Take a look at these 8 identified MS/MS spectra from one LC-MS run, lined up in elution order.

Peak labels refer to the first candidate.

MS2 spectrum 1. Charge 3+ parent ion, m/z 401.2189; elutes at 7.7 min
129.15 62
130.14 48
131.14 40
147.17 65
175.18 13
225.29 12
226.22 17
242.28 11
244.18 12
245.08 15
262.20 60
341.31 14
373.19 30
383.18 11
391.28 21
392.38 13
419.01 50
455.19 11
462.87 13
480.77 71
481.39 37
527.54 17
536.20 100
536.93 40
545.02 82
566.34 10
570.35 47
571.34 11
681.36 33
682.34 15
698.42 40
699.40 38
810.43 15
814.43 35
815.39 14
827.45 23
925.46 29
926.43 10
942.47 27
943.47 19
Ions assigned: y1 +K = 147.17 | b7 = 814.43 | b8 +Q = 942.47 | y1-18 = 129.15 | y2-18 = 242.28 | b8-18^2 = 462.87 | b8 13C = 943.47
ID: QEEDKLAQLK
Estimated probability: 0.95
Calculated mass: 1200.6350 Da
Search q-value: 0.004

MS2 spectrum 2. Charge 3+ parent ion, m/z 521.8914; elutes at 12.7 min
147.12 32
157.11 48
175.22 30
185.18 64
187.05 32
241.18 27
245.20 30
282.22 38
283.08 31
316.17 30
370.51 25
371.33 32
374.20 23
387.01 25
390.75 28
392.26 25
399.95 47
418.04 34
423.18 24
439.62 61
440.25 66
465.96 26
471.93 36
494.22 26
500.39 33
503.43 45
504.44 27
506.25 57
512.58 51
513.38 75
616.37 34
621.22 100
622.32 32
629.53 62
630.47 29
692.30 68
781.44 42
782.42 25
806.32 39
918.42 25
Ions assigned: y1 +K = 147.12 | y3 +NM = 392.26 | y4 +N = 506.25 | y5 +D = 621.22 | y6 +A = 692.30 | y7 +N = 806.32 | b2 +LA = 185.18 | b5 +ADE = 500.39 | y3-18 = 374.20 | y8-17 = 918.42 | a2 = 157.11 | y5 13C = 622.32
ID: LAADEEENADNNMK
Estimated probability: 0.99
Calculated mass: 1562.6519 Da
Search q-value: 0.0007

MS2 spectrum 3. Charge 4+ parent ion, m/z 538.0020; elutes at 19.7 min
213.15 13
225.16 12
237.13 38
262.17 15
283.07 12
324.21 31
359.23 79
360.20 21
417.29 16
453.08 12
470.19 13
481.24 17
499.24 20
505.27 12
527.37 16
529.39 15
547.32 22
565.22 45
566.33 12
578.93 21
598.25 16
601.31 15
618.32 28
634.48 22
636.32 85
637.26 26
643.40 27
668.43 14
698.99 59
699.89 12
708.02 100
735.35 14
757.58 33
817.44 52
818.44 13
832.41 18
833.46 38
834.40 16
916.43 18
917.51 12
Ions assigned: y2 +DK = 262.17 | y3 +P = 359.23 | y5 +LE = 601.31 | y7 +SE = 817.44 | y8 +V = 916.43 | y9^2 +H = 527.37 | y10^2 +C = 578.93 | y11^2 +E = 643.40 | y12^2 +E = 708.02 | y13^2 +V = 757.58 | y13^3 = 505.27 | b2 +VH = 237.13 | b3 +S = 324.21 | b6 +PSG = 565.22 | b6^2 = 283.07 | b7 +A = 636.32 | b8 +V = 735.35 | y4-18 = 470.19 | y11-18^2 = 634.48 | y12-18^2 = 698.99 | b7-18 = 618.32 | y3 13C = 360.20 | b6 13C = 566.33 | b7 13C = 637.26 | y7 13C = 818.44 | y8 13C = 917.51
ID: VHSPSGAVEECHVSELEPDK
Estimated probability: 0.99
Calculated mass: 2147.9793 Da
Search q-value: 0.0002

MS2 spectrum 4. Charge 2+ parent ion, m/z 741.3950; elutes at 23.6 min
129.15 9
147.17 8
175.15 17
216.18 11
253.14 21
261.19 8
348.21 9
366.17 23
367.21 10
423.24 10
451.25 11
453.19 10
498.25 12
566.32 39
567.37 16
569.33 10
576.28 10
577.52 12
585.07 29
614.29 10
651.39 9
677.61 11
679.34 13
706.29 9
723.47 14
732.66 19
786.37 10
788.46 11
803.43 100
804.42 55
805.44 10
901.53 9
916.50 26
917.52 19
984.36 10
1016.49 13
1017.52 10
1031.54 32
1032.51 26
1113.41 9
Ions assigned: y1 +R = 175.15 | y3 +HW = 498.25 | y4 +A = 569.33 | y5 +H = 706.29 | y6 +P = 803.43 | y7 +I = 916.50 | y8 +D = 1031.54 | y9^2 +H = 585.07 | b4 = 451.25 | b5 +D = 566.32 | b6 +I = 679.34 | y6-17 = 786.37 | a4 = 423.24 | a6 = 651.39 | parent-18^2 = 732.66 | b5 13C = 567.37 | y6 13C = 804.42 | y7 13C = 917.52 | y8 13C = 1032.51
ID: LSLHDIPHAHWR
Estimated probability: 0.99
Calculated mass: 1480.7688 Da
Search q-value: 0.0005

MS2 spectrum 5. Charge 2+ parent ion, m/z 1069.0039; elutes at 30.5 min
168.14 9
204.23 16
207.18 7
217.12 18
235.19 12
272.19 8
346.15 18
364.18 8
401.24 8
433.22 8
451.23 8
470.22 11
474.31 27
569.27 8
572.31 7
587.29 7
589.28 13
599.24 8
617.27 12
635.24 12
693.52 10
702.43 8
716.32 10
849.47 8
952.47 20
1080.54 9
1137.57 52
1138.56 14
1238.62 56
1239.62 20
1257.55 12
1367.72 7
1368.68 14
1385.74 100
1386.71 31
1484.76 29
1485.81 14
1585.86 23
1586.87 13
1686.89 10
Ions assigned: y2 +GK = 204.23 | y4 +RN = 474.31 | y5 +D = 589.28 | y6 +I = 702.43 | y7 +F = 849.47 | y8 +C = 952.47 | y9 +Q = 1080.54 | y10 +G = 1137.57 | y10^2 = 569.27 | y11 +T = 1238.62 | y12 +F = 1385.74 | y12^2 = 693.52 | y13 +V = 1484.76 | y14 +T = 1585.86 | y15 +T = 1686.89 | b2 +FS = 235.19 | b3 +E = 364.18 | b4 +S = 451.23 | y5-17 = 572.31 | y12-18 = 1367.72 | y12-17 = 1368.68 | b2-18 = 217.12 | b3-18 = 346.15 | b4-18 = 433.22 | b6-18 = 635.24 | a2 = 207.18 | y10 13C = 1138.56 | y11 13C = 1239.62 | y12 13C = 1386.71 | y13 13C = 1485.81 | y14 13C = 1586.87
ID: FSESTTVFTGQCFIDRNGK
Estimated probability: 0.99
Calculated mass: 2135.9946 Da
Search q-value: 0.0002

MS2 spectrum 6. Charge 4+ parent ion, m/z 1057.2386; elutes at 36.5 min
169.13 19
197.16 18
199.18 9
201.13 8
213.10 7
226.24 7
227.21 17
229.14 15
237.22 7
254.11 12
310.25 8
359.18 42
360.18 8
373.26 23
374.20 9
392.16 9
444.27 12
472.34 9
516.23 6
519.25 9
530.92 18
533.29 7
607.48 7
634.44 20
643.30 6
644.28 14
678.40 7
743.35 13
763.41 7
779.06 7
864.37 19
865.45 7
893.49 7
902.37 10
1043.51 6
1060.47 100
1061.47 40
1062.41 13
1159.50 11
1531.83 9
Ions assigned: y3 +PSR = 359.18 | y6 +GCD = 634.44 | y7 +E = 763.41 | y8 +T = 864.37 | y10 +PV = 1060.47 | y10^2 = 530.92 | y11 +V = 1159.50 | y12^2 +Q = 644.28 | y14 +PF = 1531.83 | b2 +VE = 229.14 | b3 +Y = 392.16 | a2 = 201.13 | y3 13C = 360.18 | y8 13C = 865.45 | y10 13C = 1061.47
ID: VEYTPYEEGVHSVDVTYDGSPVPSSPFQVPVTEGCDPSR
Estimated probability: 0.90
Calculated mass: 4224.9110 Da
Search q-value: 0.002

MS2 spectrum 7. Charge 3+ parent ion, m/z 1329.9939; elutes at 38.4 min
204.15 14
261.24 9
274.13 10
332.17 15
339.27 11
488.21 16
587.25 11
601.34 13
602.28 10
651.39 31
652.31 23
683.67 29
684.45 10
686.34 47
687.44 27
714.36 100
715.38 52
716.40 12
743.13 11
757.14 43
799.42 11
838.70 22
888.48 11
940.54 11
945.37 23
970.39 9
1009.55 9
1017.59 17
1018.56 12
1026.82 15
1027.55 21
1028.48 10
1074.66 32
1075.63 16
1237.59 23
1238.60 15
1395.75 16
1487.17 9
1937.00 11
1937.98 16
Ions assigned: y2 +NK = 261.24 | y3 +A = 332.17 | y5 +GV = 488.21 | y6 +Y = 651.39 | y10 = 1017.59 | y11 +G = 1074.66 | y14 +SAY = 1395.75 | y20 = 1937.00 | b5 = 601.34 | b6 +I = 714.36 | b8 +PE = 940.54 | b9 +S = 1027.55 | b12^2 +PLQ = 683.67 | b13^2 +F = 757.14 | b14^2 +Y = 838.70 | b16^2 +VN = 945.37 | b17^2 +Y = 1026.82 | b9-18 = 1009.55 | a6 = 686.34 | y12 or b11 = 1237.59 | b6 13C = 715.38 | y10 13C = 1018.56 | b9 13C = 1028.48 | y11 13C = 1075.63
ID: YRGSHIPESPLQFYVNYPNSGSVSAYGPGLVYGVANK
Estimated probability: 0.90
Calculated mass: 3986.9592 Da
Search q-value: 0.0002

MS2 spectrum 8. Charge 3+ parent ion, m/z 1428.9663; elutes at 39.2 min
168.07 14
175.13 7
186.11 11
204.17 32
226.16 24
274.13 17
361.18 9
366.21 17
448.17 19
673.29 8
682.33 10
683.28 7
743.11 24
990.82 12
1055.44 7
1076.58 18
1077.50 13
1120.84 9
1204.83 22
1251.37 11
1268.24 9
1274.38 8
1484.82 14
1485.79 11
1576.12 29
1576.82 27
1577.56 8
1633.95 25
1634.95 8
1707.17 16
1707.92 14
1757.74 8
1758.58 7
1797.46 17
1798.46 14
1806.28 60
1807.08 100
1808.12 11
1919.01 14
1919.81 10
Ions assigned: y1 +R = 175.13 | y9 = 1076.58 | y13 = 1484.82 | y13^2 = 743.11 | y17^2 = 990.82 | y18^2 +E = 1055.44 | y19^2 +M = 1120.84 | y21^2 +NF = 1251.37 | y28^2 = 1576.82 | y32^2 = 1807.08 | b3 +MDN = 361.18 | b4 +S = 448.17 | b6 +PQ = 673.29 | y9 13C = 1077.50 | y13 13C = 1485.79
ID: MDNSPQPTFDGCATCSENFMERPELPPVDETTTLLNER
Estimated probability: 0.90
Calculated mass: 4283.8756 Da
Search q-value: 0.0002

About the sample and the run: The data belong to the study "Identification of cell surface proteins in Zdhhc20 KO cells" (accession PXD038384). The sample material stems from Mus musculus. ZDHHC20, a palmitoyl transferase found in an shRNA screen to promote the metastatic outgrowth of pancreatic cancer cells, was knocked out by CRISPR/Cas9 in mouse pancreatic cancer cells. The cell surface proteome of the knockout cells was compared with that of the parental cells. The sample: material: pancreatic cancer cells; genotype: wild type (parental); extract: cell surface biotinylation enrichment. The protease used was trypsin. Spectra were recorded on Orbitrap Fusion Lumos using HCD fragmentation. Fragments were measured at unit resolution, so match them within 0.5 m/z.